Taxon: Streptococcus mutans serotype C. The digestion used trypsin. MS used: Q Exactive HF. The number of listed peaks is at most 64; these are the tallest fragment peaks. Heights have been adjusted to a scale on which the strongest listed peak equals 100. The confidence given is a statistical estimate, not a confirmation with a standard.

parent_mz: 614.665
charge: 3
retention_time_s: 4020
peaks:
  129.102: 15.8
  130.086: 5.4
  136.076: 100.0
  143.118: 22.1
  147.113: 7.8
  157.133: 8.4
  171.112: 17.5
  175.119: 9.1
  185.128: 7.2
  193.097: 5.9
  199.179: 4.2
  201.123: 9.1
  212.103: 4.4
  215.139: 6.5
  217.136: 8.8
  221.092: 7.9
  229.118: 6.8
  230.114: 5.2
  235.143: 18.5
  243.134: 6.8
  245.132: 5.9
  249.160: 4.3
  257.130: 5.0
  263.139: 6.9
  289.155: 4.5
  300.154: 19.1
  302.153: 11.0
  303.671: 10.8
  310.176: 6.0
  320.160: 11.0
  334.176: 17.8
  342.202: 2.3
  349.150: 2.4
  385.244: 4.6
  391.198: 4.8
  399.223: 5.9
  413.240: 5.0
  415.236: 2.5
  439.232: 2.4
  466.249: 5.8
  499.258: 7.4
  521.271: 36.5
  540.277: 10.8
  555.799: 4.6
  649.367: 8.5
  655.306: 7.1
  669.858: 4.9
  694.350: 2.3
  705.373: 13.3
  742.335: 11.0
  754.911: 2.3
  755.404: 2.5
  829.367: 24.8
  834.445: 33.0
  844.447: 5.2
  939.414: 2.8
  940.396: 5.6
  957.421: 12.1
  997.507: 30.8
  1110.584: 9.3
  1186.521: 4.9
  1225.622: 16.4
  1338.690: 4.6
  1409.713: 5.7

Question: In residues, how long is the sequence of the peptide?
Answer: It contains 16 residues.

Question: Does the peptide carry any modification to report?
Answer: No.

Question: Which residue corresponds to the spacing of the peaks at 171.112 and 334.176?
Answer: Observed 163.064, residue mass 163.063, matched to tyrosine (Y).

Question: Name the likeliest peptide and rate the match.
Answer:
1) LGYVALDLYGQKPNYK (confidence 0.99)

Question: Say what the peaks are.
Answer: y1-18 at 129.10; y1-17 at 130.09; immonium Y at 136.08; a2 at 143.12; y1 at 147.11; internal AL-28 at 157.13; b2 at 171.11; internal AL at 185.13; internal GY-28 at 193.10; internal LD-28 at 201.12; internal PN at 212.10; internal GY at 221.09; internal LD at 229.12; internal YV-28 at 235.14; internal YV at 263.14; internal ALD at 300.15; y2 at 310.18; internal GYV at 320.16; b3 at 334.18; internal LDL at 342.20; internal YGQ at 349.15; internal GYVA at 391.20; internal VALD at 399.22; internal ALDL at 413.24; b4-18 at 415.24; y8^2+ at 499.26; y4 at 521.27; y9^2+ at 555.80; y5 at 649.37; y11^2+ at 669.86; y12^2+ at 705.37; y13^2+ at 754.91; y7 at 834.45; y8 at 997.51; y9 at 1110.58; y10 at 1225.62
Further peaks fit a co-eluting peptide: GIMILETQQSSDTTYR, 3+, precursor 614.97. Ions: y1 at 175.12; b3 at 302.15; y3 at 439.23; y4 at 540.28; y5 at 655.31; y6 at 742.34; y7 at 829.37; y8 at 957.42